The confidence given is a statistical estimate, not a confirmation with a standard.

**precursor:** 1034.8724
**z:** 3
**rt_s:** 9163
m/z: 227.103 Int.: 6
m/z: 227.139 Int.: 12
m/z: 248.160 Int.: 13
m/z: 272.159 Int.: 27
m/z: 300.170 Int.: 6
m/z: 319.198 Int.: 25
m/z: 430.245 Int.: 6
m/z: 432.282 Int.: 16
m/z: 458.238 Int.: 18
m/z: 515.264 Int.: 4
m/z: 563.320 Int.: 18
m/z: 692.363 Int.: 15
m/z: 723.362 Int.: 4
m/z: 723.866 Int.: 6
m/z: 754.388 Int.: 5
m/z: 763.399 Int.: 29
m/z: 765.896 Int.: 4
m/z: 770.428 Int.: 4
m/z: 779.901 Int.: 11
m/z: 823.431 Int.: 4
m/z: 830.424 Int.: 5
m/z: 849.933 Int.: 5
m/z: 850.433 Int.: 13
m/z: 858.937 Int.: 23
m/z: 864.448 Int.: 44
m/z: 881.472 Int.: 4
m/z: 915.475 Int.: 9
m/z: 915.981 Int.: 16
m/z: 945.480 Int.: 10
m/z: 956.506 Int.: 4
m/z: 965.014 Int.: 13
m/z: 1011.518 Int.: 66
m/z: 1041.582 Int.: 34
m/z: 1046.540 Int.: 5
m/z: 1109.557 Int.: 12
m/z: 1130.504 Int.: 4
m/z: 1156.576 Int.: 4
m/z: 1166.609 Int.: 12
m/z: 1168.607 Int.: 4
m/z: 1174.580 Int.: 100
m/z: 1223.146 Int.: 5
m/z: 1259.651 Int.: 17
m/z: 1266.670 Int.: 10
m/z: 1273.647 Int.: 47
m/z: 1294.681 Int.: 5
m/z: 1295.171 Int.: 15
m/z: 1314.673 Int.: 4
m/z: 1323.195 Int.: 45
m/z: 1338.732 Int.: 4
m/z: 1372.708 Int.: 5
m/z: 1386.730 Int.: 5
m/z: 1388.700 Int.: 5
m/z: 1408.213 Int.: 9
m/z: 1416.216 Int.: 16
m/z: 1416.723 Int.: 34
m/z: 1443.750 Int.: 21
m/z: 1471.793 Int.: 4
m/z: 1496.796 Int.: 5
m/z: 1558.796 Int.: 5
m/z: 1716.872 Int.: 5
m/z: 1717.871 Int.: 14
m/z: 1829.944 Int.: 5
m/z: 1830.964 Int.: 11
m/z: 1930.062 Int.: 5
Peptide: SALWGGSLLRPEATGYGLVYFTAEMLATK [high]
Chemical formula: C143H220N34O41S
Monoisotopic mass: 3101.5896 Da
Bond coverage: 19 of 28
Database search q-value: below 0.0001
Source protein: Glutamate dehydrogenase (NEMVEDRAFT_v1g227888, A7RFX2)
Order not fixed by the main ion series: S1-L3, G6-L9, P11-A13, T14-G15, T28-K29
Peak assignments:
| m/z | ion |
|---|---|
| 1174.580 | y10 |
| 1011.518 | y9 |
| 1273.647 | y11 |
| 1323.195 | y25++ |
| 864.448 | y8 |
| 1041.582 | b10 |
| 1416.723 | y26++ isotope |
| 763.399 | y7 |
| 272.159 | b3 |
| 319.198 | y3 |
| 858.937 | b17++ |
| 1443.750 | y13 |
| 563.320 | y5 |
| 458.238 | b4 |
| 915.981 | b18++ isotope |
| 432.282 | y4 |
| 1416.216 | y26++ |
| 1295.171 | y24++ isotope |
| 692.363 | y6 |
| 248.160 | y2 |
| 850.433 | b17-NH3++ |
| 965.014 | b19++ |
| 1109.557 | y20++ |
| 915.475 | b18++ |
| 227.103 | internal PE |
| 300.170 | internal LW |
| 430.245 | a4 |
| 1386.730 | y12 |
| 830.424 | b16++ |
| 1294.681 | y24++ |
| 1496.796 | b15 |
| 1716.872 | b17 |
| 1046.540 | b20++ |
| 1829.944 | b18 |
| 754.388 | b8-H2O |
| 849.933 | b17-H2O++ |
| 515.264 | b5 |
| 956.506 | b19-NH3++ |
| 1338.732 | b13 |
| 1156.576 | y10-H2O |
| 1314.673 | y25-NH3++ |

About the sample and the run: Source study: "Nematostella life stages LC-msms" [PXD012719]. The sample was sourced from Nematostella vectensis. Proteins were digested with trypsin. Acquisition: HCD on Q Exactive.